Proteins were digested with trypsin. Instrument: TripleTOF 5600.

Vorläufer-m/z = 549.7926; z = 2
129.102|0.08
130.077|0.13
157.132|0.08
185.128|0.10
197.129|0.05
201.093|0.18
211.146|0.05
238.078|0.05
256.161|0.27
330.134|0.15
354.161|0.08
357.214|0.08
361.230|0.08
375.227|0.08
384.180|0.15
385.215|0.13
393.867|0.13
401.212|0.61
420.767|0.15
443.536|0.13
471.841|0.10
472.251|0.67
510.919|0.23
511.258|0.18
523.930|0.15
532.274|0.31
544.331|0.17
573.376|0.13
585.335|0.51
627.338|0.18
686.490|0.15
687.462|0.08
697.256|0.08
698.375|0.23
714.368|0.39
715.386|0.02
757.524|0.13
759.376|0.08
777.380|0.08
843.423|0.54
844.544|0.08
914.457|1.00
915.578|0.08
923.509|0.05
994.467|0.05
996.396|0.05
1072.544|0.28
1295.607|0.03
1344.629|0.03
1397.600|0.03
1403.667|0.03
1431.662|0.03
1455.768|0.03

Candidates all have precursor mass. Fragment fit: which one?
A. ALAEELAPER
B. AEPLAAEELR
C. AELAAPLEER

Answer A: ALAEELAPER.

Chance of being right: 0.99
Ions assigned: 157.132 (a2), 185.128 (b2), 256.161 (b3), 357.214 (a4), 385.215 (b4), 401.212 (y3), 472.251 (y4), 585.335 (y5), 627.338 (b6), 698.375 (b7), 714.368 (y6), 843.423 (y7), 914.457 (y8)